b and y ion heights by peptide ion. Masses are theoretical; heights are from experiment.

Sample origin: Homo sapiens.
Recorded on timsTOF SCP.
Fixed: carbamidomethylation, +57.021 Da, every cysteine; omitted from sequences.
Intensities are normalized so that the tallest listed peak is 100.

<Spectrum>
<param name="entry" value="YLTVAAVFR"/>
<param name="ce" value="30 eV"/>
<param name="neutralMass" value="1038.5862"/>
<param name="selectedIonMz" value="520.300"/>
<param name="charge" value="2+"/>
<mzs>876.530 763.446 662.398 563.330 492.293 378.202 322.187 277.155</mzs>
<intensities>31 57 100 39 34 29 36 58</intensities>
<ann>"y8" "y7" "y6" "y5" "y4" "b3" "y2" "b2"</ann>
</Spectrum>

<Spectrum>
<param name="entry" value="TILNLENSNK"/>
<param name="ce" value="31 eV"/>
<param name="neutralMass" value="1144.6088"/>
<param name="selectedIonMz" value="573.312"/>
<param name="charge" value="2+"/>
<mzs>931.484 818.400 704.357 591.273 555.350 462.231 442.266 348.188 328.223 261.156 215.139</mzs>
<intensities>100 38 71 66 55 47 45 39 25 17 40</intensities>
<ann>"y8" "y7" "y6" "y5" "b5" "y4" "b4" "y3" "b3" "y2" "b2"</ann>
</Spectrum>

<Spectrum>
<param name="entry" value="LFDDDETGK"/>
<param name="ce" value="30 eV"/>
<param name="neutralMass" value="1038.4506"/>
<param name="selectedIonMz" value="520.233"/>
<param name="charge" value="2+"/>
<mzs>926.374 779.305 735.283 664.278 549.251 434.225 376.187 305.182</mzs>
<intensities>69 100 20 58 6 22 27 53</intensities>
<ann>"y8" "y7" "b6" "y6" "y5" "y4" "b3" "y3"</ann>
</Spectrum>

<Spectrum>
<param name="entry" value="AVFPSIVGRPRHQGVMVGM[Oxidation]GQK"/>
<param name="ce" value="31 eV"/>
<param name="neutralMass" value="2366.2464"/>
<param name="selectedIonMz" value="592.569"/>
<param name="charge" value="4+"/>
<mzs>1025.543 1018.538 977.017 945.020 827.425 766.359 720.864 672.337 536.250 332.193 318.181 275.171</mzs>
<intensities>36 6 60 100 51 36 88 37 78 65 6 75</intensities>
<ann>"y19^2+" "b19^2+" "y18^2+" "b18^2+" "y15^2+" "y7" "y13^2+" "y12^2+" "y5" "y3" "b3" "y2"</ann>
</Spectrum>

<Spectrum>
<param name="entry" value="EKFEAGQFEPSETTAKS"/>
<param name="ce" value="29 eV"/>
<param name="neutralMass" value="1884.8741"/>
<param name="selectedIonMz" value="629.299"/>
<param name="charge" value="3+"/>
<mzs>1066.484 949.447 937.441 820.405 791.357 790.373 723.352 690.309 662.314 641.302 636.320 612.791 534.256 533.746 507.277 469.224 410.706 406.230 395.690</mzs>
<intensities>19 18 24 68 41 34 33 35 27 11 45 52 21 44 60 41 100 33 21</intensities>
<ann>"b9" "y9" "b8" "y8" "b14^2+" "b7" "y7" "b12^2+" "b6" "y12^2+" "y6" "y11^2+" "b4" "b9^2+" "y5" "b8^2+" "y8^2+" "y4" "b7^2+"</ann>
</Spectrum>

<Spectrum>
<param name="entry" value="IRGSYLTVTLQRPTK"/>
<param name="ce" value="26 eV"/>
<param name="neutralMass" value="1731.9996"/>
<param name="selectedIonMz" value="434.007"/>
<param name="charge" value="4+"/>
<mzs>843.505 742.457 690.393 629.373 577.309 522.314 501.314 471.790 422.256 414.246 371.732 345.213 270.192</mzs>
<intensities>36 54 42 100 47 65 64 31 30 31 76 20 40</intensities>
<ann>"y7" "y6" "b6" "y5" "b5" "y9^2+" "y4" "y8^2+" "y7^2+" "b4" "y6^2+" "y3" "b2"</ann>
</Spectrum>

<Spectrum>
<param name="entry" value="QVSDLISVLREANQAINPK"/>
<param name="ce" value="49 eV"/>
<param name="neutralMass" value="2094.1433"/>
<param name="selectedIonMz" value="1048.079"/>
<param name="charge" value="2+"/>
<mzs>1352.765 1111.647 542.330 430.193 358.208</mzs>
<intensities>54 72 26 95 100</intensities>
<ann>"y12" "b10" "y5" "b4" "y3"</ann>
</Spectrum>

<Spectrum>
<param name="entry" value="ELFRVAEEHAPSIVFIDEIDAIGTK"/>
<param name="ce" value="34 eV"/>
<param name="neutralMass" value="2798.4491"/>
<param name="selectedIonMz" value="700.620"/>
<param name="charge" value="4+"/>
<mzs>1182.590 1074.568 1042.531 1042.028 978.010 977.507 974.494 961.484 919.994 863.452 846.457 845.452 789.917 740.383 717.414 717.398 716.409 683.841 604.330 591.799 556.280 546.303 537.787 489.303 418.266 305.182</mzs>
<intensities>57 17 56 43 44 29 37 32 56 59 44 33 68 69 48 99 30 71 100 41 75 34 79 49 59 86</intensities>
<ann>"b10" "y10" "y19^2+" "b18^2+" "y18^2+" "b17^2+" "b8" "y9" "b16^2+" "b15^2+" "y8" "b7" "b14^2+" "b13^2+" "y7" "y13^2+" "b6" "b12^2+" "y6" "b10^2+" "b9^2+" "b4" "y10^2+" "y5" "y4" "y3"</ann>
</Spectrum>

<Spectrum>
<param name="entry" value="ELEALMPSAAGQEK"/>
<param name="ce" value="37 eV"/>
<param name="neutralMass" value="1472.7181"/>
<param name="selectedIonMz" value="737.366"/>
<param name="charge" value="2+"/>
<mzs>1102.556 1031.519 1013.497 918.435 787.394 690.342 687.338 603.310 556.298 532.273 461.235 443.214 404.214 372.177</mzs>
<intensities>58 53 40 92 100 40 48 55 56 39 67 43 26 63</intensities>
<ann>"y11" "y10" "b10" "y9" "y8" "y7" "b6" "y6" "b5" "y5" "y4" "b4" "y3" "b3"</ann>
</Spectrum>

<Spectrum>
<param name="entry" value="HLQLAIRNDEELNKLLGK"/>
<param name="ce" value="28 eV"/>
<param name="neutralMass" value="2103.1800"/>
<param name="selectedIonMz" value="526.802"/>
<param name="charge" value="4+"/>
<mzs>914.567 894.492 863.497 806.954 785.524 773.902 771.436 716.881 676.414 672.440 660.339 595.817 563.330 558.397 531.296 522.308 492.293 430.302 393.266 379.209 317.218</mzs>
<intensities>42 57 66 38 37 91 66 100 26 52 87 49 30 20 55 90 49 65 97 34 59</intensities>
<ann>"y8" "b15^2+" "y15^2+" "y14^2+" "y7" "b13^2+" "y13^2+" "b12^2+" "b6" "y6" "b11^2+" "b10^2+" "b5" "y5" "b9^2+" "y9^2+" "b4" "y4" "y7^2+" "b3" "y3"</ann>
</Spectrum>

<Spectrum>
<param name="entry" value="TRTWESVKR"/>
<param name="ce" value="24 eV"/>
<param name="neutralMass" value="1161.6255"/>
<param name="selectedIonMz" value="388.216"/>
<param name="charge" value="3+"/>
<mzs>804.436 761.358 674.326 618.357 545.283 489.314 402.722 402.282 359.204 303.214</mzs>
<intensities>56 54 52 69 39 100 83 28 52 56</intensities>
<ann>"y6" "b6" "b5" "y5" "b4" "y4" "y6^2+" "y3" "b3" "y2"</ann>
</Spectrum>

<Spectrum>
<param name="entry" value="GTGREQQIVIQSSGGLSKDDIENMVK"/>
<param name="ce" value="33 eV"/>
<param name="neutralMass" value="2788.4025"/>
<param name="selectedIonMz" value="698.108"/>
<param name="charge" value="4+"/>
<mzs>1348.678 1082.595 1017.033 971.503 969.511 963.445 960.491 910.957 870.443 854.415 848.418 790.385 757.359 746.869 733.391 703.353 674.842 646.332 629.300 620.307 605.831 541.801 501.242 491.265 485.259 482.226 435.725 379.183 377.222 372.199 315.154 246.181</mzs>
<intensities>5 28 8 22 24 13 27 100 26 43 20 49 75 26 14 36 31 12 33 12 22 30 18 22 45 38 34 31 21 15 32 15</intensities>
<ann>"y12" "b10" "y19^2+" "b19^2+" "b9" "y8" "y18^2+" "y17^2+" "b8" "y16^2+" "y7" "y15^2+" "b7" "y14^2+" "y6" "y13^2+" "y12^2+" "y11^2+" "b6" "y5" "b11^2+" "b10^2+" "b5" "y4" "b9^2+" "y8^2+" "b8^2+" "b7^2+" "y3" "b4" "b6^2+" "y2"</ann>
</Spectrum>

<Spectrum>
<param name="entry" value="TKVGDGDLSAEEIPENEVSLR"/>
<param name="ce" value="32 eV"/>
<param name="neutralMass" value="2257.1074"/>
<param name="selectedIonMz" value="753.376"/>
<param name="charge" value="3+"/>
<mzs>1315.638 1202.554 1073.511 1056.568 1014.990 944.468 943.484 936.945 892.913 873.431 846.432 828.392 786.399 717.389 673.315 658.322 601.780 558.288 537.259 528.788 501.267 474.303 472.738 472.246 393.703 359.198 230.150</mzs>
<intensities>45 50 46 40 69 6 99 57 52 42 26 70 15 36 39 58 64 38 60 57 29 34 88 100 70 60 68</intensities>
<ann>"b13" "b12" "b11" "y9" "y19^2+" "b10" "y8" "y17^2+" "b17^2+" "b9" "y7" "b16^2+" "b8" "y6" "b7" "b13^2+" "b12^2+" "b6" "b11^2+" "y9^2+" "b5" "y4" "b10^2+" "y8^2+" "b8^2+" "y6^2+" "b2"</ann>
</Spectrum>